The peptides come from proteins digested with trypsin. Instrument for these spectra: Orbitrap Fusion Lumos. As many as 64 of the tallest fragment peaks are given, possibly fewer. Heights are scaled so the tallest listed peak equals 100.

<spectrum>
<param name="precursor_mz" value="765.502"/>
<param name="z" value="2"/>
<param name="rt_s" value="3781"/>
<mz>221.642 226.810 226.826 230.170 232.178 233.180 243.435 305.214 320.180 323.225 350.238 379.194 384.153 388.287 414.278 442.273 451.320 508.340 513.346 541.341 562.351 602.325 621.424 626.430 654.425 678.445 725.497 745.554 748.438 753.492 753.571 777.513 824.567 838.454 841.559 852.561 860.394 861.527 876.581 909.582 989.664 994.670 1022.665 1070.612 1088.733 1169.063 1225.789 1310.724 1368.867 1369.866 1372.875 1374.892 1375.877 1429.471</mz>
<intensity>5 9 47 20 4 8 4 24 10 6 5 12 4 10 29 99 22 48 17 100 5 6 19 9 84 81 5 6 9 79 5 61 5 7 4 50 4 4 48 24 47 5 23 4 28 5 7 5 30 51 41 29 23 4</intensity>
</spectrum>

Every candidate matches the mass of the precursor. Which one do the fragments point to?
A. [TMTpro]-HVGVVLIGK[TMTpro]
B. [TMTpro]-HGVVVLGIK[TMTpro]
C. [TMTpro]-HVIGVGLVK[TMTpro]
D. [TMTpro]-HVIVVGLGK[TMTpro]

D; [TMTpro]-HVIVVGLGK[TMTpro]. In terms of matched b and y ions, the counts are 9 for A, 5 for B, 7 for C and 15 for D.

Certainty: very strong, 99%
Fragment ions: 451.320 = y1, 508.340 = y2, 621.424 = y3, 678.445 = y4, 777.513 = y5, 876.581 = y6, 989.664 = y7, 1088.733 = y8, 442.273 = b1, 541.341 = b2, 654.425 = b3, 753.492 = b4, 852.561 = b5, 909.582 = b6, 1022.665 = b7, 414.278 = a1, 513.346 = a2, 626.430 = a3, 725.497 = a4, 824.567 = a5, 994.670 = a7, 305.214 = intact tag